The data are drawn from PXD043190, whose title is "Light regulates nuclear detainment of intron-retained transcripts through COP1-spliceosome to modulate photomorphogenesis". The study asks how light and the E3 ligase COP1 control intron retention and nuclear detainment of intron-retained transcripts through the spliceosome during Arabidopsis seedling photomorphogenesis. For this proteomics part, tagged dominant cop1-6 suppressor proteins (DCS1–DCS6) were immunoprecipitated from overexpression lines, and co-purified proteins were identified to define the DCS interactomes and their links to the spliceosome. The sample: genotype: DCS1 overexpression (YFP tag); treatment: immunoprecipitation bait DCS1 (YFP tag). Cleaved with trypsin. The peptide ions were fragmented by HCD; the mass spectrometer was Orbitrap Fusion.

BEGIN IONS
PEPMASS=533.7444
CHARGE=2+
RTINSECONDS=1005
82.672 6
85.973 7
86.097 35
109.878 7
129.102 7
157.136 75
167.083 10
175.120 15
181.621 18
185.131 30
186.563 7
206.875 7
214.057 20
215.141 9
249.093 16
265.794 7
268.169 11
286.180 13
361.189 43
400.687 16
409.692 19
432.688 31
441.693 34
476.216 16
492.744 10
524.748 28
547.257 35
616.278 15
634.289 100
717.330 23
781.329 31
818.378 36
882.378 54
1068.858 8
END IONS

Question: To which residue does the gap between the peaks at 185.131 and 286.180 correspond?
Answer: The gap comes to 101.049. The residue that fits is threonine (T), residue mass 101.048.

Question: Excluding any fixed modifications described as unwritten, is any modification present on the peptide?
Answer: Yes, the peptide carries oxidation on M4.

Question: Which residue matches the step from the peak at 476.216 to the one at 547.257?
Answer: For a gap of 71.041, the match is alanine (A), with residue mass 71.037.

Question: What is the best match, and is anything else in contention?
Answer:
* ALTM(+15.99)SADGER | 99%

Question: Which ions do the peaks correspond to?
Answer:
86.097 immonium L/I
157.136 a2
175.120 y1
185.131 b2
215.141 int LT
249.093 int TM(+15.99)
268.169 b3-H2O
286.180 b3
361.189 y3
409.692 y8-CH4SO++
432.688 y8-H2O++
441.693 y8++
476.216 y4
524.748 prec-H2O++
547.257 y5
616.278 y6-H2O
634.289 y6
717.330 y7-CH4SO
781.329 y7
818.378 y8-CH4SO
882.378 y8

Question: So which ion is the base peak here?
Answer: m/z 634.289 is identified as y6, representing the last 6 residues (SADGER), charge 1+.

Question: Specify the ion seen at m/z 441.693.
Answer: Peak m/z 441.693 -> y8++: the last 8 residues (TMSADGER), charge 2+.